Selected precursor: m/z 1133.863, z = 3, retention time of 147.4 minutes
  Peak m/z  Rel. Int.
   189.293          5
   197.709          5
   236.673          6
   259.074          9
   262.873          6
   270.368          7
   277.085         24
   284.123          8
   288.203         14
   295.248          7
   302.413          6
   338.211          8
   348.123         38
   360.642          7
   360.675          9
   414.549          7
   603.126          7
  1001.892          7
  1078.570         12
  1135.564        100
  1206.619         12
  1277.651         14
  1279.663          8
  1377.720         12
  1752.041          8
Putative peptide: M(ox)EALSDGYAEGLALDHNGYVAEGSGENIFVVR (low, 60%)
Measured neutral mass: 3398.567 Da
Peaks accounted for: 348.123 -> b3, 277.085 -> b2, 1277.651 -> y12, 1206.619 -> y11, 259.074 -> b2-H2O, 284.123 -> b3-CH4SO

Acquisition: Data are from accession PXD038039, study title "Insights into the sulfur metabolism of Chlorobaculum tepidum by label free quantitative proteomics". This one is from Chlorobaculum tepidum TLS. Sample conditions: material: whole cell lysate; time: 20 hours post incubation. Digestion protease: trypsin. The experiment used HCD for fragmentation.